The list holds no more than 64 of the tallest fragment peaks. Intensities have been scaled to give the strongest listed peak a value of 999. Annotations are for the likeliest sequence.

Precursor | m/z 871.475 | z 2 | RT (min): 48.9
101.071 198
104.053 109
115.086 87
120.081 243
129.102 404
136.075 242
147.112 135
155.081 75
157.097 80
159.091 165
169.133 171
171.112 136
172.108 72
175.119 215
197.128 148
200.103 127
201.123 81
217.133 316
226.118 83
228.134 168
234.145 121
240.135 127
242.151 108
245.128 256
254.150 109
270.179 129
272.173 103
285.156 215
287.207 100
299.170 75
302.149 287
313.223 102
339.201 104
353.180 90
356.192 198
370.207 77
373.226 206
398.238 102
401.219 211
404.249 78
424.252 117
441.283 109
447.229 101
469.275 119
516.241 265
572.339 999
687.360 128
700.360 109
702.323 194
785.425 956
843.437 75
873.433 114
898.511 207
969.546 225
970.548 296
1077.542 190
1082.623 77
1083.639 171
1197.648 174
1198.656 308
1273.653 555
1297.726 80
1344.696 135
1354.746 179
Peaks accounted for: 147.112 y1 +K, 234.145 y2 +S, 404.249 y4 +GL, 572.339 y6 +PA, 687.360 y7 +D, 1077.542 y10 +GFW, 1273.653 y12 +PV, 1344.696 y13 +A, 171.112 b2 +LG, 270.179 b3 +V, 398.238 b4 +Q, 469.275 b5 +A, 129.102 y1-H2O, 441.283 a5, 226.118 PAG internal, 242.151 AGL internal, 254.150 PVG internal, 285.156 GVQ internal, 299.170 VQA internal, 339.201 PAGL internal, 356.192 GVQA internal, 401.219 PVGF internal, 702.323 PVGFWD internal, 101.071 immonium Q, 120.081 immonium F, 159.091 immonium W
Hits:
1) LGVQAPVGFWDPAGLSK, 90%
Bonds covered: 10 of 16
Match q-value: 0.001
Neutral mass: 1740.935 Da
Residues whose order the peaks leave open: L1-G2, P6-V7, G8-W10, P12-A13, G14-L15

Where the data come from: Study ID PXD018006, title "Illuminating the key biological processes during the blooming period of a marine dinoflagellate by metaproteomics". The sample is from Prorocentrum donghaiense. Recorded for this sample: material: cells (field phytoplankton); setting: coastal sea, dinoflagellate bloom area; extract: tryptic peptides, high-pH reversed-phase fraction. Protein cleavage by trypsin. MS/MS on Q Exactive HF, fragmentation by HCD.